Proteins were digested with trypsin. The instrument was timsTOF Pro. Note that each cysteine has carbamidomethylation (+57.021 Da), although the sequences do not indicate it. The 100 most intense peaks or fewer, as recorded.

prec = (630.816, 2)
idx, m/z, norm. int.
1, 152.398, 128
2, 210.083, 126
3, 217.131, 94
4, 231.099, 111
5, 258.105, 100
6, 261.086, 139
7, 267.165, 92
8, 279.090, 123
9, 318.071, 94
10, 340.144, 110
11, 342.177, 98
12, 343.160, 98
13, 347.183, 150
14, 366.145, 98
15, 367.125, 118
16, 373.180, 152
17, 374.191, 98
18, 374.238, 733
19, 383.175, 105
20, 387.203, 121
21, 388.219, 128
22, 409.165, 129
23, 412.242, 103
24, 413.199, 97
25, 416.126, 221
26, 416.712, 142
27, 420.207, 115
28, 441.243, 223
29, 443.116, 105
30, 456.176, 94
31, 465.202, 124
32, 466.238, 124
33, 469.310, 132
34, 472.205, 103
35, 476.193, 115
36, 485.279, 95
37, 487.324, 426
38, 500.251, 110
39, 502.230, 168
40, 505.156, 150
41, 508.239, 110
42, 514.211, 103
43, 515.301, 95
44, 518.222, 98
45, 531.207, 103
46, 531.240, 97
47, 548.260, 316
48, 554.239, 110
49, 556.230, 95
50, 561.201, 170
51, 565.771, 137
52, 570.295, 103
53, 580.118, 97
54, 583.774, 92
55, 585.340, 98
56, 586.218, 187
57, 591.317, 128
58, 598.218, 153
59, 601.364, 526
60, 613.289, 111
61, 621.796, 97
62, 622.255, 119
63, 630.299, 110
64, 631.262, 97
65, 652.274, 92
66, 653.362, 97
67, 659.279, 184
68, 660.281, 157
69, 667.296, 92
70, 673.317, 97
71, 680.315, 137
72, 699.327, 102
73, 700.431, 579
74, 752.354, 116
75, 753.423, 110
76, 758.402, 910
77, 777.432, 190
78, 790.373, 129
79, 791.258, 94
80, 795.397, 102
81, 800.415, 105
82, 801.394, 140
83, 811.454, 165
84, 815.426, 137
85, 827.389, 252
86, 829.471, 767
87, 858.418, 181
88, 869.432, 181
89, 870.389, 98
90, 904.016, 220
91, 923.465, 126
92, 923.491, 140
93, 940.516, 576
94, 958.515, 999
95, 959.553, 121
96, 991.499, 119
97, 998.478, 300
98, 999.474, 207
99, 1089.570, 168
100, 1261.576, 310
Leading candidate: NGMEEVNLNIK, almost certain
Modified residues: none
Elemental formula: C52H89N15O19S
Calculated monoisotopic mass: 1259.6180 Da
Matched intensity: 33%
Bond coverage: 7 of 10
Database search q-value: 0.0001
Fragment matches:
- 374.238: y3 +NIK
- 487.324: y4 +L
- 601.364: y5 +N
- 700.431: y6 +V
- 829.471: y7 +E
- 958.515: y8 +E
- 1089.570: y9 +M
- 561.201: b5
- 469.310: y4-H2O
- 811.454: y7-H2O
- 940.516: y8-H2O
- 621.796: precursor-H2O++
- 342.177: internal NLN
- 343.160: internal EVN
- 441.243: internal VNLN
- 472.205: internal EEVN